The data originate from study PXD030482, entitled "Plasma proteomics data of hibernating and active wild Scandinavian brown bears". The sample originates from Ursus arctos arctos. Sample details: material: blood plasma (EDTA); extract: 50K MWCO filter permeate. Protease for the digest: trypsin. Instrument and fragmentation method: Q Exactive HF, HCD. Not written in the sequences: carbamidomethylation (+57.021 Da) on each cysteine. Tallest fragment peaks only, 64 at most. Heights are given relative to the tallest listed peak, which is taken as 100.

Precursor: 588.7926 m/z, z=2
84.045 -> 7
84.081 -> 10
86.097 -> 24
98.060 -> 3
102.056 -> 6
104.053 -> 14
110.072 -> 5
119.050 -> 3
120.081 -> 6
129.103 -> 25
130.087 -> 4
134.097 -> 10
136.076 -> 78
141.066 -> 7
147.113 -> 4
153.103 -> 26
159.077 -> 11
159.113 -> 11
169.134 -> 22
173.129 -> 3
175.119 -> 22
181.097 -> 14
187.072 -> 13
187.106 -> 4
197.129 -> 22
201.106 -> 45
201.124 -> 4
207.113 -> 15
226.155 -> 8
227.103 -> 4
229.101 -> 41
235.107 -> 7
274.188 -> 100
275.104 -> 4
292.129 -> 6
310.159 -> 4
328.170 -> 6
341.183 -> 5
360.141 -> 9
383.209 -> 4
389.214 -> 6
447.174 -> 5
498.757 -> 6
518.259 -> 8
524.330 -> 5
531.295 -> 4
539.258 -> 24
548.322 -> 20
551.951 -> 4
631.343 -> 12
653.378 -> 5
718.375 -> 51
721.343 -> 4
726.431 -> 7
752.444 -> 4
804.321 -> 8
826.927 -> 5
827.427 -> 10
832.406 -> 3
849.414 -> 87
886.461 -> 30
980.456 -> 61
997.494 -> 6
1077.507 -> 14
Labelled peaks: 175.12 -> y1 +R, 274.19 -> y2 +V, 389.21 -> y3 +D, 518.26 -> y4 +E, 631.34 -> y5 +L, 718.38 -> y6 +S, 849.41 -> y7 +M, 980.46 -> y8 +M, 1077.51 -> y9 +P, 539.26 -> y9^2+, 197.13 -> b2 +VP, 328.17 -> b3 +M, 310.16 -> b3-H2O, 169.13 -> a2, 173.13 -> internal SL-CO, 201.11 -> internal PM-CO, 201.12 -> internal SL, 229.10 -> internal PM, 360.14 -> internal PMM, 447.17 -> internal PMMS, 84.05 -> imm E-H2O, 86.10 -> imm L/I, 102.06 -> imm E, 104.05 -> imm M
Possible sequences:
- VPMMSLEDVR (prob. 99%)
Backbone bonds with an ion: 9 of 9
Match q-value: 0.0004
Precursor neutral mass: 1175.571 Da